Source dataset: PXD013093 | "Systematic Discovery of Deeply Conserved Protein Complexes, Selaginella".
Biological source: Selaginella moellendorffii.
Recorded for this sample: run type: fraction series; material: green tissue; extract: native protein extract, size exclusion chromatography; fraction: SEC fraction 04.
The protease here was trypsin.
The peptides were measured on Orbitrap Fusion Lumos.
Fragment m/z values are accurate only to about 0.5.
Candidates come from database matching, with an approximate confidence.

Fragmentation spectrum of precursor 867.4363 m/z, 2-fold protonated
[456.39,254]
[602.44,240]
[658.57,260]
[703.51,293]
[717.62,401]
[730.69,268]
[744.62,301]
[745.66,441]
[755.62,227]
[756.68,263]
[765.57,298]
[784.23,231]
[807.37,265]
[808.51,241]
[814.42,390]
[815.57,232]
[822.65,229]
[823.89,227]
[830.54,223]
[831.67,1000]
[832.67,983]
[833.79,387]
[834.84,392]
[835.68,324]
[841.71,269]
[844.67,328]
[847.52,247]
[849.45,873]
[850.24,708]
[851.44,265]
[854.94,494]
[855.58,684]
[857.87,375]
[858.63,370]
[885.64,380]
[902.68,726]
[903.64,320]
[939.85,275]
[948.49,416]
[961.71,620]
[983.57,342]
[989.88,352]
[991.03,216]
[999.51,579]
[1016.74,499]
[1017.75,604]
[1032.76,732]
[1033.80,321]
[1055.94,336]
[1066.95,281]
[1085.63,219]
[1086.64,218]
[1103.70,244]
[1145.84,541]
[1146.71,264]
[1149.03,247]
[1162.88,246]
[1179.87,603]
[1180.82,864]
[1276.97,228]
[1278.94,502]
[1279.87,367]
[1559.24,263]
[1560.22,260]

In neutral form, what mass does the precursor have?
The value is 1732.858 Da, the product of (m/z − 1.00728) and 2.

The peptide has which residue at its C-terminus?
Lysine (K).

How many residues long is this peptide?
Residue count: 16.

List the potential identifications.
ENLTMLAESSSDPVLK (prob. 99%)

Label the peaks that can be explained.
y4 = 456.39, y6 +SD = 658.57, y7 +S = 745.66, y8 +S = 832.67, y9 +E = 961.71, y10 +A = 1032.76, y11 +L = 1145.84, y12 +M = 1276.97, b8 = 902.68, b7-H2O = 755.62, b7-NH3 = 756.68, y8 13C = 833.79, b8 13C = 903.64, y10 13C = 1033.80

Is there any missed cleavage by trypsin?
None present.

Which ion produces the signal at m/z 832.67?
m/z 832.67, ion y8, the last 8 residues (SSSDPVLK), charge 1+.

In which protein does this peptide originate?
Uncharacterized protein (SELMODRAFT_80994, D8QYQ2), residues 76 to 91.